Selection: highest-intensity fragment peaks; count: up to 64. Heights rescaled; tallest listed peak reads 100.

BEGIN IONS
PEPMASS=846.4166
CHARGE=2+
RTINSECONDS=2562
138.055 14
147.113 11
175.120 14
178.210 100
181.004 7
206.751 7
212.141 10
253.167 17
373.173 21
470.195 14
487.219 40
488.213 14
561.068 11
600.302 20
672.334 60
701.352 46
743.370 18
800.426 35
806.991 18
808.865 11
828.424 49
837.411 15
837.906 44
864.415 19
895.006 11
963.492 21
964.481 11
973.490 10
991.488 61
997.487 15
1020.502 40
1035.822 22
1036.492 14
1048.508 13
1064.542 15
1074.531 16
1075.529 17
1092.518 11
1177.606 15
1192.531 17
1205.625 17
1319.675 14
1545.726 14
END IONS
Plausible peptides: {"LRTEGDGVYTLNN[Ammonia-loss]EK": "likely"}
Precursor neutral mass: 1690.819 Da
Fragment ions:
147.113,y1
253.167,b2-NH3
373.173,y3
470.195,y4-NH3
487.219,y4
600.302,y5
672.334,b6
701.352,y6
800.426,a8
828.424,b8
837.411,precursor-H2O(2+)
837.906,precursor-NH3(2+)
864.415,y7
963.492,y8
973.490,b9-H2O
991.488,b9
1020.502,y9
1074.531,b10-H2O
1075.529,b10-H2O iso1
1205.625,b11
1319.675,b12
1545.726,b14

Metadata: The sample was obtained from Macaca mulatta. High Select depletion of abundant plasma proteins, detergent-cocktail extraction, precipitation and on-pellet trypsin digestion (SEPOD); nano-LC on 65 cm CSH C18 column, 180 min gradient, Orbitrap Fusion Lumos DDA, 240k MS1, HCD MS2 in Orbitrap. Experimental condition: material: depleted plasma; health: cortical injury of primary motor cortex; time: 14 days after injury (before second infusion). The peptides result from digestion with trypsin. Acquired on Orbitrap Fusion Lumos with HCD.